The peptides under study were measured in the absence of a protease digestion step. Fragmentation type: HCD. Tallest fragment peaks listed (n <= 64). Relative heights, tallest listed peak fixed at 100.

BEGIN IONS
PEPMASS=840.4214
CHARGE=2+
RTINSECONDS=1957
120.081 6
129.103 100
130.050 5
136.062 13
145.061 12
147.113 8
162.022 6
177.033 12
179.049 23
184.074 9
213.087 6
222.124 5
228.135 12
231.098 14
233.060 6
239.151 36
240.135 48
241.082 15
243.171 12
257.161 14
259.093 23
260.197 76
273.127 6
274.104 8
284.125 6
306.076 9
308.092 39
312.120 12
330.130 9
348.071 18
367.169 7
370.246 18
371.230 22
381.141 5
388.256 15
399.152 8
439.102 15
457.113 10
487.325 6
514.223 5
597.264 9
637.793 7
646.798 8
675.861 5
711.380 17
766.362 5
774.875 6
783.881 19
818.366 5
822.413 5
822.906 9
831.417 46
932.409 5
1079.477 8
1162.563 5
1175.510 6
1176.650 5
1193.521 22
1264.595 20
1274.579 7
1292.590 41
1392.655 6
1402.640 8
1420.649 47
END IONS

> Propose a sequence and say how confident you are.
EEASSTGRNFNVQKI
Conf.: 99%

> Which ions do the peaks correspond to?
260.197: y2 | 1420.649: b13 | 831.417: precursor-H2O(2+) | 1292.590: b12 | 259.093: b2 | 371.230: y3-NH3 | 1193.521: b11 | 1264.595: a12 | 370.246: y3-H2O | 711.380: y13(2+) | 388.256: y3 | 241.082: b2-H2O | 231.098: a2 | 257.161: internal QK | 312.120: b3-H2O | 243.171: y2-NH3 | 228.135: internal VQ | 597.264: b11(2+) | 330.130: b3 | 646.798: b12(2+) | 1079.477: b10 | 1402.640: b13-H2O | 399.152: b4-H2O | 1274.579: b12-H2O | 637.793: b12-H2O(2+) | 774.875: b14(2+) | 1175.510: b11-H2O | 1392.655: a13 | 487.325: y4 | 120.081: imm F | 818.366: b8 | 675.861: y12(2+) | 766.362: b14-NH3(2+) | 932.409: b9 | 1176.650: y10

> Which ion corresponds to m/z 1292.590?
You are looking at b12 at m/z 1292.590, which corresponds to the first 12 residues (EEASSTGRNFNV), charge 1+.

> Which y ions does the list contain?
y2, y3, y4, y10, y12 and y13.

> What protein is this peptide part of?
Major urinary protein 15 (Mup15, A9R9W0), residues 19 to 33.